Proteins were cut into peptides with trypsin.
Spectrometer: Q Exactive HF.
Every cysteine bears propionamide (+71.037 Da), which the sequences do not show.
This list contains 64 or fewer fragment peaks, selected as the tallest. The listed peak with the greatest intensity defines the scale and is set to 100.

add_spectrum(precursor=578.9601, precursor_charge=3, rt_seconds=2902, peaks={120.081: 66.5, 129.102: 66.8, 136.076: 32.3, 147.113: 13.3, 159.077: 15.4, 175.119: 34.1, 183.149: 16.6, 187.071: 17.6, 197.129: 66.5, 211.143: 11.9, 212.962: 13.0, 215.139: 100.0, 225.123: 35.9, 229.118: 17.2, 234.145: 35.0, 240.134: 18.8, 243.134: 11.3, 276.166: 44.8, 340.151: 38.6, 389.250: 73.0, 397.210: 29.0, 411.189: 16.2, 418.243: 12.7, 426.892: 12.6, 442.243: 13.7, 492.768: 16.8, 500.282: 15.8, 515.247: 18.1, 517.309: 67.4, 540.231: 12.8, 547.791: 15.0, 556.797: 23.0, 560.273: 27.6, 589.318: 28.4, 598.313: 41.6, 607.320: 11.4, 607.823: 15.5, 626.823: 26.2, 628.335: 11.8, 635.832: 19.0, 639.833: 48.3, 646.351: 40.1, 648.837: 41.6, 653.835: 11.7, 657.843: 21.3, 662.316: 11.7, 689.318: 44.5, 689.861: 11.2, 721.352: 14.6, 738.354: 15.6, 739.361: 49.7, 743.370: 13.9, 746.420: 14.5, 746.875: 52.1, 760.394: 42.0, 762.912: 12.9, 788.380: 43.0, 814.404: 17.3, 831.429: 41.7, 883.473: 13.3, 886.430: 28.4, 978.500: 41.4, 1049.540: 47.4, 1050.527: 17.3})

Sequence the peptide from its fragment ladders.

A precursor at m/z 578.9601 with charge 3+ means a neutral mass of 1733.858 Da.

y-ion series, C-terminus onward, starting at 19.018 (water plus a proton):
y1 175.119: +156.101 = R
y2 276.166: +101.047 = T
y3 389.250: +113.084 = L/I
y4 517.309: +128.059 = Q
y5 646.351: +129.042 = E
y6 760.394: +114.043 = N
y7 831.429: +71.035 = A
y8 978.500: +147.071 = F
y9 1049.540: +71.040 = A
Last y ion to whole peptide (MH+): 685.33 = an unassigned stretch

These singly charged ions give only part of the sequence: [gap 685.33]AFANEQLTR. Leu and Ile weigh the same, so both are written L.

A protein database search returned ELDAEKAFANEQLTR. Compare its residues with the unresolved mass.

Gap 685.33 -> ELDAEK (685.328)
Whole peptide: calculated 1733.858 Da, measured 1733.858.

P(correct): 0.99
Peak annotations: 215.139 a2, 389.250 y3, 517.309 y4, 120.081 Imm-F, 746.875 y13^2+, 739.361 b7-18, 1049.540 y9, 276.166 y2, 760.394 y6, 831.429 y7, 978.500 y8, 646.351 y5, 340.151 b3-18, 225.123 b2-18, 175.119 y1, 589.318 y10^2+, 886.430 b8-18, 187.071 internal-DA, 814.404 y7-17, 229.118 internal-LD, 411.189 b4-18, 500.282 y4-17, 738.354 y13-17^2+, 159.077 internal-DA-28, 721.352 b13-18^2+, 743.370 y6-17, 540.231 b5-18, 418.243 internal-KAFA, 628.335 y5-18, 653.835 y11^2+, 243.134 b2
Further peaks fit a co-eluting peptide: IRLEAYHTQTTPLVEYYSK (4+), giving 147.113 y1, 234.145 y2, 397.210 y3, 560.273 y4, 689.318 y5, 746.420 b6, 788.380 y6, 883.473 b7